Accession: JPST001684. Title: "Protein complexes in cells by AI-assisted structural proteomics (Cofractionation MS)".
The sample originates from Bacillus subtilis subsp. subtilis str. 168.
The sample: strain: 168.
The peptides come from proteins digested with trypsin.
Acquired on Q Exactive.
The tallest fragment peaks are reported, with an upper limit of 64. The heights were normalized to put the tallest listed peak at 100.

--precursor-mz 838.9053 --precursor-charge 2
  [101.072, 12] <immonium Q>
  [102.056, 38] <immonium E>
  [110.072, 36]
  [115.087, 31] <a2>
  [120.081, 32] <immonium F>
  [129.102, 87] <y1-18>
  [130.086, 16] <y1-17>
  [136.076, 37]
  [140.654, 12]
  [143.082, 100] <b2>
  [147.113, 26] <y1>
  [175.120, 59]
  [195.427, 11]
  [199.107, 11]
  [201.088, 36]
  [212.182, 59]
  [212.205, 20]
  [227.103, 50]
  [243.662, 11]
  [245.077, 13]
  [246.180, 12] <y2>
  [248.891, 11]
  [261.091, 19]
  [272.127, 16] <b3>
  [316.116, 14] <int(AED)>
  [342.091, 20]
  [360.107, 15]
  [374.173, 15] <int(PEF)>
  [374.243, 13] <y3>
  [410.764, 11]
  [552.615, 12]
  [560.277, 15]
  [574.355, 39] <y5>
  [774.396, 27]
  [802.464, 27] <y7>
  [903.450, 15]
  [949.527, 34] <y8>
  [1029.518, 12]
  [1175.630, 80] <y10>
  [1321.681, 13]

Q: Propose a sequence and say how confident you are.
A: AAEDDPEFEVSLQVK
ID confidence: confident, 99%

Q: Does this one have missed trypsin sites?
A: No site was missed.

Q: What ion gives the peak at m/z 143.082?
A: The peak at m/z 143.082 belongs to b2, i.e. the first 2 residues (AA), charge 1+.

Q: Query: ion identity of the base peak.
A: m/z 143.082 represents b2, namely the first 2 residues (AA), charge 1+.

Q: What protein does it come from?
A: Uncharacterized protein YpgR (ypgR, P54169), residues 335 to 349.